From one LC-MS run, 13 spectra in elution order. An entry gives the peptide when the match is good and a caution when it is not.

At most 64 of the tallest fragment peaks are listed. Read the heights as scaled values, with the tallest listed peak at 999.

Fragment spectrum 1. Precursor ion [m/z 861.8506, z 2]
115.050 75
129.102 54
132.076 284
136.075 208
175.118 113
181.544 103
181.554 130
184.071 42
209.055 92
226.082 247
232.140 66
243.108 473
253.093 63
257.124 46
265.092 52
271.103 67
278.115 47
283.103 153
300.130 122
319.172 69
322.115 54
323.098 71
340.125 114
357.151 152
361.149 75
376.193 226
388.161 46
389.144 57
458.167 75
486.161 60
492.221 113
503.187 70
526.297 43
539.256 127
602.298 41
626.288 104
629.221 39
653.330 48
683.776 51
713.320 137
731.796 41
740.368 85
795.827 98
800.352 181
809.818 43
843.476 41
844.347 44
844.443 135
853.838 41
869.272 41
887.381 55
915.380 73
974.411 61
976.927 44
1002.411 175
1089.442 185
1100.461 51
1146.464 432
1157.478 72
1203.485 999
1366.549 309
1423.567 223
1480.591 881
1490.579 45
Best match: NQGGYGGSSS(fo)SSSYGSGR
Match confidence: 0.45
Other possibilities: NQGGYGGSS(fo)SSSSYGSGR (0.35); NQGGYGGS(fo)SSSSSYGSGR (0.05)
The doubt is over which residue is modified.
Ions assigned for the leading candidate:
  1203.485 y13
  1480.591 y16
  243.108 b2
  1146.464 y12
  1366.549 y14
  226.082 b2-NH3
  376.193 y4
  1423.567 y15
  136.075 imm(Y)
  1089.442 y11
  800.352 y8
  1002.411 y10
  283.103 b3-NH3
  357.151 b4
  713.320 y7
  539.256 y5
  300.130 b3
  340.125 b4-NH3
  175.118 y1
  626.288 y6
  795.827 y17-H2O++
  115.050 internal GG
  915.380 y9
  503.187 b5-NH3
  319.172 y3
  232.140 y2
  683.776 y14++
  278.115 internal GGY
  731.796 y16-H2O++

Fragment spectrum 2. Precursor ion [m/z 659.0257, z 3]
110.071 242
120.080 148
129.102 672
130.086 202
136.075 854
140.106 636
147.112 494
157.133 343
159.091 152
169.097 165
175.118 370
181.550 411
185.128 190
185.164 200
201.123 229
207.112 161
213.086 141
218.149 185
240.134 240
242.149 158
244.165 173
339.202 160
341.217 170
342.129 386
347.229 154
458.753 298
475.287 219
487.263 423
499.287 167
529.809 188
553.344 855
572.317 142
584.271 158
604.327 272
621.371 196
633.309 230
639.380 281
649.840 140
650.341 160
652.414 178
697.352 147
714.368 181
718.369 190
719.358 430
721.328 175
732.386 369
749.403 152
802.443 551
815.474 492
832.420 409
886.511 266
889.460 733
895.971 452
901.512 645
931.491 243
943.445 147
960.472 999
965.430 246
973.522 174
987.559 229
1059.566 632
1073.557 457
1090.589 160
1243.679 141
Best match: IASHSHVK(prop)GLGLDESGLAK
Match confidence: 0.90
Other possibilities: none found
Ions assigned:
  889.460 y9
  129.102 y1-H2O
  1059.566 y11
  147.112 y1
  895.971 y17++
  719.358 y7
  487.263 b9++
  157.133 a2
  458.753 b8++
  604.327 y6
  931.491 y18++
  110.071 imm(H)
  633.309 b6
  201.123 y2-NH3
  475.287 y5
  130.086 y1-NH3
  185.128 b2
  218.149 y2
  714.368 b7-H2O
  973.522 b9
  244.165 a3
  341.217 internal VK(prop)G
  242.149 internal GLA
  572.317 b11++
  1243.679 y12

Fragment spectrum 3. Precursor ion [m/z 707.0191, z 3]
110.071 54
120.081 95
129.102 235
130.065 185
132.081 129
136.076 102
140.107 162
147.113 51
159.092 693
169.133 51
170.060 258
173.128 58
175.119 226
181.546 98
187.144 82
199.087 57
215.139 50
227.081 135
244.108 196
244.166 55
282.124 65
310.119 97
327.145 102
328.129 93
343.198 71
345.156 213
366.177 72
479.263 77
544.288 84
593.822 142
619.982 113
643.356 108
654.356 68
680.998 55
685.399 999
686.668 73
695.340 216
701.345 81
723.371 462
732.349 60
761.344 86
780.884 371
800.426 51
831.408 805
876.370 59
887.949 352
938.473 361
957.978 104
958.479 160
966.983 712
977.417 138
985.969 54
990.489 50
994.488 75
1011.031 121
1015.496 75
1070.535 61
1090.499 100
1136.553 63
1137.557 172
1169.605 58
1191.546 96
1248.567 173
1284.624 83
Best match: WGTLTDC(cam)VVMRDPQTK(prop)R
Match confidence: 0.90
Other possibilities: none found
Ions assigned:
  685.399 y5
  831.408 y13++
  966.983 y16++
  159.092 imm(W)
  723.371 y11++
  780.884 y12++
  938.473 y15++
  887.949 y14++
  175.119 y1
  345.156 b3
  244.108 b2
  958.479 y16-NH3++
  593.822 y9++
  643.356 y10++
  957.978 y16-H2O++
  327.145 b3-H2O
  544.288 y8++
  187.144 internal TL-CO
  701.345 parent-NH3+++
  1070.535 y8-NH3
  1169.605 y9-NH3
  800.426 y6
  215.139 internal TL

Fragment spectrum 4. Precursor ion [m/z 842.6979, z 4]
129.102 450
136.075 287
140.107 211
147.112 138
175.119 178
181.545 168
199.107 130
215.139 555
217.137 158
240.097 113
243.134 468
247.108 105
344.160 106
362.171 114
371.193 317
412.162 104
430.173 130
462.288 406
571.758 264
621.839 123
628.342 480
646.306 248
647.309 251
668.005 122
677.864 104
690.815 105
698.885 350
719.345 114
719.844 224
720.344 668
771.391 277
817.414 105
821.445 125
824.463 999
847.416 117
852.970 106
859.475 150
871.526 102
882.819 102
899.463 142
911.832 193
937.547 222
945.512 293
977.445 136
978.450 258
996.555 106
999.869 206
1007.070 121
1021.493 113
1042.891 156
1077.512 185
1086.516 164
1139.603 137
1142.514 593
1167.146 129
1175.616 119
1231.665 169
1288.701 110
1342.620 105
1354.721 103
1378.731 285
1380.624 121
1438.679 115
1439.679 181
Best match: LEQYTSAIEGTK(prop)SAKPTKPAASDLPVPAEGVR
Match confidence: 0.20
Other possibilities: LEQYTSAIEGTKSAK(prop)PTKPAASDLPVPAEGVR (0.10); none of these (0.70)
The doubt is over which residue is modified.
Ions assigned for the leading candidate:
  824.463 y8
  215.139 a2
  628.342 y6
  243.134 b2
  371.193 b3
  945.512 y28+++
  136.075 imm(Y)
  1378.731 y14
  937.547 y9
  999.869 y29+++
  911.832 y27+++
  175.119 y1
  1231.665 y24++
  1139.603 y11
  1167.146 y23++
  821.445 y24+++
  852.970 y17++
  882.819 y26+++

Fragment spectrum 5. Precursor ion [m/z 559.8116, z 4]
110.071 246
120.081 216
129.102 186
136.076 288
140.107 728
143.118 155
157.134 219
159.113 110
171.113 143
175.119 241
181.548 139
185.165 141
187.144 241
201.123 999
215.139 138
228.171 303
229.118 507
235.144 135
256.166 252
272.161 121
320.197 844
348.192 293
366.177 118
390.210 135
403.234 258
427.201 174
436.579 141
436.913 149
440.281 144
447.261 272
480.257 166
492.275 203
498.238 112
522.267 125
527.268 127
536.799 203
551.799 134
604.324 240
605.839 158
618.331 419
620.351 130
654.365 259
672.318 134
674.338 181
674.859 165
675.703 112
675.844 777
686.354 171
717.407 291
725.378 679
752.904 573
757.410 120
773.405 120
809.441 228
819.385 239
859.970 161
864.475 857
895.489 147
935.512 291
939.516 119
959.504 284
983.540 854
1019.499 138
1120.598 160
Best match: K(prop)YVATLGVEVHPLVFHTNR
Match confidence: 0.90
Other possibilities: none found
Ions assigned:
  983.540 y8
  320.197 a2
  752.904 y13++
  348.192 b2
  136.076 imm(Y)
  447.261 b3
  110.071 imm(H)
  175.119 y1
  809.441 y14++
  157.134 a1
  120.081 imm(F)
  492.275 y8++
  674.338 y5
  674.859 y11++
  859.970 y15++
  1120.598 y9
  895.489 y16++
  390.210 y3
  551.799 y9-H2O++
  527.268 y4
  272.161 internal VAT
  773.405 y6
  366.177 internal EVH

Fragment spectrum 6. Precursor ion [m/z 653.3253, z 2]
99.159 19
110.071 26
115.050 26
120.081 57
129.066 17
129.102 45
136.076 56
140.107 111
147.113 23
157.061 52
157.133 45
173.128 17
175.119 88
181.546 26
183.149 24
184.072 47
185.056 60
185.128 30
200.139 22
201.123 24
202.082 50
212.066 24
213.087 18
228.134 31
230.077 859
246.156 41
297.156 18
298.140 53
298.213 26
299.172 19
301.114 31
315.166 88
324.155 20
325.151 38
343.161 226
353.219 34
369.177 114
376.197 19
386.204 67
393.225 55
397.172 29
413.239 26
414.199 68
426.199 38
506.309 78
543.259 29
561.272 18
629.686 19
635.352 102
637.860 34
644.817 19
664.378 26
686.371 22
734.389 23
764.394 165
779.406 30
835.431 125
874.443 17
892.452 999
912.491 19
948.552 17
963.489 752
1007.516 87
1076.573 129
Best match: NN(deam)LAGAEELFAR
Match confidence: 0.85
Other possibilities: N(deam)NLAGAEELFAR (0.15)
The doubt is over which residue is modified.
Ions assigned for the leading candidate:
  892.452 y8
  230.077 b2
  963.489 y9
  343.161 b3
  764.394 y6
  1076.573 y10
  835.431 y7
  635.352 y5
  175.119 y1
  315.166 a3
  506.309 y4
  414.199 b4
  386.204 a4
  120.081 imm(F)
  393.225 y3
  202.082 a2
  157.133 internal LA-CO
  246.156 y2
  325.151 b3-H2O
  185.128 internal LA
  397.172 b4-NH3
  212.066 b2-H2O
  376.197 y3-NH3
  644.817 parent-NH3++
  129.066 internal AG
  874.443 y8-H2O

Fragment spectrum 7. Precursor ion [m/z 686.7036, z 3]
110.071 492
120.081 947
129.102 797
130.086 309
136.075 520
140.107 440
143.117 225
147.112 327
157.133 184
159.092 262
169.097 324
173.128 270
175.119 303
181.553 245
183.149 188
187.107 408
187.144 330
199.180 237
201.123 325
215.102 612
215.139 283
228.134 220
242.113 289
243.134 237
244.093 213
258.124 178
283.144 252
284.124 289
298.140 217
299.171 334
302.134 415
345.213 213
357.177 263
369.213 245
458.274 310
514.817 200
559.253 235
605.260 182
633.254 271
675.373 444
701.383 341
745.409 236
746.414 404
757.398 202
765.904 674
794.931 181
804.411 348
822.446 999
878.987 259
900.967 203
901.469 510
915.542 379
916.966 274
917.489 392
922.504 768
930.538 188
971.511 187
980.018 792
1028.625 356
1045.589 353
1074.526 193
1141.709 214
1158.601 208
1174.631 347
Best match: VDSLLENLEKIEK(prop)EQSK
Match confidence: 0.70
Other possibilities: none of these (0.30)
Ions assigned:
  822.446 y13++
  129.102 y1-H2O
  980.018 y16++
  922.504 y15++
  765.904 y12++
  215.102 b2
  675.373 y5
  302.134 b3
  187.107 a2
  917.489 y7
  1045.589 y8
  804.411 y6
  1174.631 y9
  701.383 y11++
  147.112 y1
  130.086 y1-NH3
  284.124 b3-H2O
  357.177 internal LEN
  878.987 y14++
  971.511 y16-NH3++

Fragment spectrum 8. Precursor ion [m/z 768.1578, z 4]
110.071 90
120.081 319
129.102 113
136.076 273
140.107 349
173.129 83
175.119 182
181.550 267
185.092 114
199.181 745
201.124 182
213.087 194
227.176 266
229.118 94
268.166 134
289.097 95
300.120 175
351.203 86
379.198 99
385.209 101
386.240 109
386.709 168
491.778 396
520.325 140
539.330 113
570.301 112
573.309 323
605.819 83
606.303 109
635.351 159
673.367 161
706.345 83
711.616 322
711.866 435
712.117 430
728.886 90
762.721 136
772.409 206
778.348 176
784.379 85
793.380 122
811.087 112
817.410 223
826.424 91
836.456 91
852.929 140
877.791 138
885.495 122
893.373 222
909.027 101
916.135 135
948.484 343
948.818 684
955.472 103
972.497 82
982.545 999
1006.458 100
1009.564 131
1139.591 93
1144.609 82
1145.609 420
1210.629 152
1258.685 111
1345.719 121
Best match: LIPDSIGK(prop)DIEKAC(cam)QSIYPLHDVFVR
Match confidence: 0.60
Other possibilities: LIPDSIGKDIEK(prop)AC(cam)QSIYPLHDVFVR (0.25); none of these (0.15)
The doubt is over which residue is modified.
Ions assigned for the leading candidate:
  982.545 y8
  199.181 a2
  948.818 y24+++ 13C
  711.866 y24++++ 13C
  712.117 y24++++ 13C2
  1145.609 y9
  491.778 y8++
  948.484 y24+++
  573.309 y9++
  711.616 y24++++
  120.081 imm(F)
  136.076 imm(Y)
  227.176 b2
  817.410 y13++
  772.409 y6
  213.087 internal PD
  201.124 internal SI
  175.119 y1
  300.120 internal PDS
  386.709 y6++
  673.367 y11++
  635.351 y5
  520.325 y4
  852.929 y14++
  877.791 y22+++
  916.135 y23+++
  885.495 y7
  1345.719 y11
  185.092 internal PD-CO
  811.087 y20+++
  1258.685 y10
  289.097 internal C(cam)Q
  229.118 internal DI
  110.071 imm(H)
  728.886 y12-NH3++
  173.129 internal SI-CO
  972.497 y16-H2O++

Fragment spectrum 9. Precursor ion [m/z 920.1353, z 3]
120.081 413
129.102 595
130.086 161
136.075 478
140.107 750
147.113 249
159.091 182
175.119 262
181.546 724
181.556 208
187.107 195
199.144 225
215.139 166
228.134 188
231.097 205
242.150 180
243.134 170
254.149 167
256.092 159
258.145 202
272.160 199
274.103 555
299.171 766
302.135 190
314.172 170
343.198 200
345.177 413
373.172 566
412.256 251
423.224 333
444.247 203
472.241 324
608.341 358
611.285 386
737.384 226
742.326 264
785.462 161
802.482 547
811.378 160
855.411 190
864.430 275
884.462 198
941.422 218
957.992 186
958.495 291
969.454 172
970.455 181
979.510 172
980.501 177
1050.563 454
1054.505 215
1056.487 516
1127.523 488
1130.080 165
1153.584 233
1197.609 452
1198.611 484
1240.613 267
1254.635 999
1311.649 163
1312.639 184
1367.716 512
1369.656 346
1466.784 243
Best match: GGK(prop)IYKVPSTETEALASNLMGMFEK isolated at M+1
Match confidence: 0.90
Other possibilities: none found
Ions assigned:
  299.171 b3
  129.102 y1-H2O
  802.482 b7
  1056.487 y9
  1127.523 y10
  136.075 imm(Y)
  120.081 imm(F)
  611.285 y5
  423.224 y3
  1240.613 y11
  742.326 y6
  412.256 b4
  147.113 y1
  258.145 y2-H2O
  343.198 internal ALAS
  272.160 internal LAS
  855.411 y7
  302.135 internal TEA
  970.455 y8 13C
  969.454 y8
  314.172 internal EAL
  254.149 internal LAS-H2O
  1311.649 y12
  130.086 y1-NH3
  785.462 b7-NH3

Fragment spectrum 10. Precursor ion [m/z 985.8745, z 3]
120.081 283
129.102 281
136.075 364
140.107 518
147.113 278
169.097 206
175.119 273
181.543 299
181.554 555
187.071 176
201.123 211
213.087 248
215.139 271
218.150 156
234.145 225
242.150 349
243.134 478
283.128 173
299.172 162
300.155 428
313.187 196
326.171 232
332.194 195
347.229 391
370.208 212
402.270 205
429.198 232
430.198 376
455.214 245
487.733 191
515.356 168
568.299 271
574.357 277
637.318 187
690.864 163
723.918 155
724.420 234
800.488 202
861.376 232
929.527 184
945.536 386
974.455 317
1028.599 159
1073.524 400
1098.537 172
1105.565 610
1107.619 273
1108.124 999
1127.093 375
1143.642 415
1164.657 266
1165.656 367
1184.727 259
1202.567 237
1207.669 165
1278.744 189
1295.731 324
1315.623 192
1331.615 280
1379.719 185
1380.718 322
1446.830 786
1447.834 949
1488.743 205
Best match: LEGELQAPDLELSLPAIH(cam)VEGLDIKAK
Match confidence: 0.20
Other possibilities: LEGELQAPDLELSLPAIHVEGLDIK(cam)AK (0.10); LEGELQAPDLELSLPAIHVE(cam)GLDIKAK (0.10); none of these (0.60)
The doubt is over which residue is modified.
Ions assigned for the leading candidate:
  1108.124 y20++
  1447.834 y13
  243.134 b2
  300.155 b3
  1143.642 y21++
  945.536 y17++
  129.102 y1-H2O
  147.113 y1
  574.357 y5
  215.139 a2
  568.299 internal PDLEL
  455.214 internal PDLE
  724.420 y13++
  326.171 internal PDL
  429.198 b4
  201.123 y2-NH3
  313.187 internal LQA
  1207.669 y22++
  218.150 y2

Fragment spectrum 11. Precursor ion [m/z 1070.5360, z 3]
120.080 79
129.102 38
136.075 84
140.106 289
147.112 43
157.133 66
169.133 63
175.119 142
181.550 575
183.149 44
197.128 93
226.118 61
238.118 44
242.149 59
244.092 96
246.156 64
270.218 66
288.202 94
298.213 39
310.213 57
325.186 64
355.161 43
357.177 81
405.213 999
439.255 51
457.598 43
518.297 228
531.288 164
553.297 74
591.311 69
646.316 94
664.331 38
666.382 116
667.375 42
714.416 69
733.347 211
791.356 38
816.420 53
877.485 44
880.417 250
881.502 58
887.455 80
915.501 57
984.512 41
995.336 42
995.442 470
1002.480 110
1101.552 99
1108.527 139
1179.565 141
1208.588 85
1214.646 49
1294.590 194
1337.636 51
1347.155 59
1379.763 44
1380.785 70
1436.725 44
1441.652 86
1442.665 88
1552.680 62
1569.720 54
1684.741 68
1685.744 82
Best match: GYK(prop)IPVIENLGATLDQFDAIDFSDNEIR
Match confidence: 0.90
Other possibilities: none found
Ions assigned:
  405.213 b3
  995.442 y8
  880.417 y7
  518.297 b4
  733.347 y6
  1294.590 y11
  531.288 y4
  175.119 y1
  1179.565 y10
  1108.527 y9
  666.382 internal PVIENL
  244.092 internal EN
  646.316 y5
  288.202 y2
  197.128 internal PV
  1442.665 y12 13C
  1441.652 y12
  136.075 imm(Y)
  1685.744 y14 13C
  357.177 internal IEN
  120.080 imm(F)
  553.297 internal PVIEN
  714.416 b6
  1684.741 y14
  270.218 internal K(prop)I-CO
  169.133 internal PV-CO
  1552.680 y13-NH3
  242.149 internal LGA
  310.213 internal IPV
  1569.720 y13
  439.255 internal PVIE
  298.213 internal K(prop)I

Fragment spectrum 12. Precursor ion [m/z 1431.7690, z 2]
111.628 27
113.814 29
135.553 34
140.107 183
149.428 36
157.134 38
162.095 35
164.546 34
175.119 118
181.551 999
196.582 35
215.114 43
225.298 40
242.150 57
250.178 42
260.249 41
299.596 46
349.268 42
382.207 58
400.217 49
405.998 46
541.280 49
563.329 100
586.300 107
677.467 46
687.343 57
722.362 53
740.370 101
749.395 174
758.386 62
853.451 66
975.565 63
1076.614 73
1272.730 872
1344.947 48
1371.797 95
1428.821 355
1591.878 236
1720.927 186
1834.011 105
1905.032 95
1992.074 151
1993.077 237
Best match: GTGK(prop)WTAISALEYGVPVTLIGEAVFAR
Match confidence: 0.90
Other possibilities: none found
Ions assigned:
  1272.730 y12
  1428.821 y14
  1993.077 y19 13C
  1591.878 y15
  1720.927 y16
  749.395 y7
  1992.074 y19
  175.119 y1
  586.300 b5
  1834.011 y17
  740.370 b7-H2O
  563.329 y5
  1371.797 y13
  1905.032 y18
  1076.614 y10
  853.451 b8-H2O
  975.565 y9
  758.386 b7
  382.207 b4-H2O
  687.343 b6
  242.150 internal GK(prop)
  400.217 b4

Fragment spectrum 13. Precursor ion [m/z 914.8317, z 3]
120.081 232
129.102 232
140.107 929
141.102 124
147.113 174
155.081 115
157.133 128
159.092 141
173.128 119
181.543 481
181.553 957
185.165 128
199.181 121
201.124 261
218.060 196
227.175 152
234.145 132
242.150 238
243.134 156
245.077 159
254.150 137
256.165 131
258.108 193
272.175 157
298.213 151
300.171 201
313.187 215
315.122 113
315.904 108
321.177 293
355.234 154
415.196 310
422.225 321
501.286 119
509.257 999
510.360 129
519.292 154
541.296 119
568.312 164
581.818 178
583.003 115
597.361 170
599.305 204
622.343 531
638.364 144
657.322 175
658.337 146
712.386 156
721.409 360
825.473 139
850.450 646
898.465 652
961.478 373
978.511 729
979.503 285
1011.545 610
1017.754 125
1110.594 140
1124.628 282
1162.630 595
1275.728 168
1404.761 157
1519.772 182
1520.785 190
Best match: IWDLEGK(prop)IIVDELK(prop)QEVISTSSK
Match confidence: 0.90
Other possibilities: none found
Ions assigned:
  509.257 y5
  978.511 y9
  898.465 b7
  850.450 y8
  1011.545 b8
  1162.630 y10
  622.343 y6
  961.478 y9-NH3
  721.409 y7
  422.225 y4
  415.196 b3
  321.177 y3
  1124.628 b9
  201.124 internal IS
  242.150 internal GK(prop)
  129.102 y1-H2O
  313.187 internal K(prop)Q
  300.171 b2
  258.108 internal QE
  1520.785 y13 13C
  1519.772 y13
  581.818 y10++
  657.322 b5
  147.113 y1
  1275.728 y11
  245.077 internal DE
  272.175 a2
  1404.761 y12
  243.134 internal LE
  355.234 internal GK(prop)I
  227.175 internal II
  298.213 internal K(prop)I
  638.364 y11++
  159.092 imm(W)
  234.145 y2
  199.181 internal II-CO
  173.128 internal IS-CO
  541.296 internal K(prop)QEV

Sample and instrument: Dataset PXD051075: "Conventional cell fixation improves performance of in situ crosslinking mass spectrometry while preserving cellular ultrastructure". Species listed for the study: Escherichia coli and Homo sapiens. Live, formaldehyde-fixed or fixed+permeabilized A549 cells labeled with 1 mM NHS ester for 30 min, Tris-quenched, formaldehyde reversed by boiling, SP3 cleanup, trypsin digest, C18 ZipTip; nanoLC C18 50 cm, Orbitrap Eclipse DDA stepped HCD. Recorded for this sample: strain: A549; material: cells; treatment: no fixation; dose: 1 mM labeling reagent; time: 30 min labeling; medium: Ham's F-12K with 10% FBS. Digestion enzyme: trypsin. Measured on Orbitrap Eclipse (HCD).